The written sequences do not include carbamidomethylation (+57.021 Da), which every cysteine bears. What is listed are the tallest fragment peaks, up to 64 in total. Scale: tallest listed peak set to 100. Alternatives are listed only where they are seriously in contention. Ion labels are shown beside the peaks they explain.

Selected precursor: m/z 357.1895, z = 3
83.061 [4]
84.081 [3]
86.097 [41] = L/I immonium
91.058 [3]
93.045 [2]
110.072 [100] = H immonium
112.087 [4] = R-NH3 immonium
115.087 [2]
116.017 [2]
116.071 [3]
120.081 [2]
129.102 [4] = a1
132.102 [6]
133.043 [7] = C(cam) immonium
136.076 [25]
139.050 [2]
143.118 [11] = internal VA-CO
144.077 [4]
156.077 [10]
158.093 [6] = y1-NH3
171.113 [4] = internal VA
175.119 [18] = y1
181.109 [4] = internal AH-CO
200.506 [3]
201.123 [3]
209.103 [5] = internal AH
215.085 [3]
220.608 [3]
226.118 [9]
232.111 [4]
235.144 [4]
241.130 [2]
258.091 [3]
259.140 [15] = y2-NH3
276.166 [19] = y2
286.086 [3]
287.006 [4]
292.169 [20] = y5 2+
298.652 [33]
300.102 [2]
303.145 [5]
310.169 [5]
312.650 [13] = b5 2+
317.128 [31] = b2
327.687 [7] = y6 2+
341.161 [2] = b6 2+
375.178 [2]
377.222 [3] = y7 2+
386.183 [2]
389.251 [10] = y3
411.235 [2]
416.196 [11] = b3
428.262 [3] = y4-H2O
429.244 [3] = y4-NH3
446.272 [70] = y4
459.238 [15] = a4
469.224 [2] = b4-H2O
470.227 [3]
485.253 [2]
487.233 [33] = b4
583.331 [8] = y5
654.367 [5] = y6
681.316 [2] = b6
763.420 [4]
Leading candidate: (+43.01)-LCVAHGITR
Posterior probability: 90%
Also possible: none close
Calculated monoisotopic mass: 1068.5498 Da | Explained intensity: 74% | Order not shown by the fragments: L1-C2

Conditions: The sample derives from Rattus norvegicus. Recorded for this sample: method: nanoLC-MS/MS, data-dependent acquisition, label-free. The proteins were cleaved with trypsin.